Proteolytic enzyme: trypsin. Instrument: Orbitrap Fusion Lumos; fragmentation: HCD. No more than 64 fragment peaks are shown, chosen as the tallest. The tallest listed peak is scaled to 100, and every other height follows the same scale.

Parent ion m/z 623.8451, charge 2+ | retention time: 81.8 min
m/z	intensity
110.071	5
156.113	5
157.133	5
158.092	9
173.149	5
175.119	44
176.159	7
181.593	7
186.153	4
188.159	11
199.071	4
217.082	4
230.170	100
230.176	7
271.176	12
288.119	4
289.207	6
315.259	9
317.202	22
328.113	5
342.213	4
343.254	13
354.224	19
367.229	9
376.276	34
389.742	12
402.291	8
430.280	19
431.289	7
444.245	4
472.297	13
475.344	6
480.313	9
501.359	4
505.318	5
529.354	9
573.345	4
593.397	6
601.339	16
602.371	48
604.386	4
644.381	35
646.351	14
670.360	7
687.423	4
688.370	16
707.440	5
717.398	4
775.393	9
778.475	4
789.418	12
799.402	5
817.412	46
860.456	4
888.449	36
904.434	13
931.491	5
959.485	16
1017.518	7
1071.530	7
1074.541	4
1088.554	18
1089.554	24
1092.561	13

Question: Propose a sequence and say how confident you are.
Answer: [TMT6plex]-LEESEAALR
How sure: 0.99

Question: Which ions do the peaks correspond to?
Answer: y1-NH3 at 158.092, y1 at 175.119, tag ion at 230.170, y2-NH3 at 271.176, internal SEA at 288.119, a1 at 315.259, y3-NH3 at 342.213, b1 at 343.254, y4 at 430.280, b2 at 472.297, a3 at 573.345, b3 at 601.339, y6 at 646.351, b4-H2O at 670.360, b4 at 688.370, y7 at 775.393, a5 at 789.418, b5-H2O at 799.402, b5 at 817.412, a6 at 860.456, b6 at 888.449, y8 at 904.434, a7 at 931.491, b7 at 959.485

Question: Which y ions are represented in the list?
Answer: y1, y4, y6, y7 and y8.

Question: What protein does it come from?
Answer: Laminin subunit gamma-2 (LAMC2, A0A4X1TYB6), residues 731 to 739 (other genes whose proteins hold it: 7).

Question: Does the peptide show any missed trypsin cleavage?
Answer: None.